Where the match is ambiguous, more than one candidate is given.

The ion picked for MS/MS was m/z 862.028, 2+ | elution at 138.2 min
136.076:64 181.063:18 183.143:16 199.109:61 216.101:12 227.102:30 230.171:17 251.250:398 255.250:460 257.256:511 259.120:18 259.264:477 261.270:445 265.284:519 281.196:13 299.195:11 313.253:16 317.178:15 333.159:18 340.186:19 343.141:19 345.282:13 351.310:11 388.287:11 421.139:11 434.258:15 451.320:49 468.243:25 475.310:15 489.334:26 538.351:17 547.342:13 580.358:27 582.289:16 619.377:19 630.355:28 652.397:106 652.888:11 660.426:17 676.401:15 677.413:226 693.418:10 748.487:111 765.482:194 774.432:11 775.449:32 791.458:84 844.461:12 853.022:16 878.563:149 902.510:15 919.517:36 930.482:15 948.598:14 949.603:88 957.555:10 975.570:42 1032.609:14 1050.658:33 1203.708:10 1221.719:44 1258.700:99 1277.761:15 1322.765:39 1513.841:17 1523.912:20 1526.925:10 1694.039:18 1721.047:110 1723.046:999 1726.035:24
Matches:
1. [TMTpro]-ELLDSLPLSK[TMTpro] - 90%
Modified residues: a TMTpro tag on the N-terminus and a TMTpro tag on K10
Monoisotopic mass: 1722.0424 Da
Share of listed intensity explained: 22%
Bonds covered: 7 of 9
Organism: Cricetulus griseus
Order not fixed by the main ion series: S5-L6, P7-L8
Assigned peaks: b1 = 434.258, y1 = 451.320, y2 = 538.351, b2 = 547.342, b3 = 660.426, y4 = 748.487, b4 = 775.449, parent-H2O^2 = 853.022, y6 = 948.598, b6-H2O = 957.555, b6 = 975.570, parent = 1723.046
Probably mixed in: [TMTpro]-ALYLIATNGTPELQNPEK[TMTpro], charge 3, m/z 860.82; its peaks: b2 = 489.334, b3 = 652.397, y3 = 677.413, b4 = 765.482, y4 = 791.458, b5 = 878.563, y5 = 919.517, b6 = 949.603, b7 = 1050.658, b9 = 1221.719, y8 = 1258.700, b10 = 1322.765

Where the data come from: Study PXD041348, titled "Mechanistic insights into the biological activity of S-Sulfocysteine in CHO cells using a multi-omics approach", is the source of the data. The sample under study is from Cricetulus griseus. Proteins were cut into peptides with trypsin. The data come from timsTOF Pro.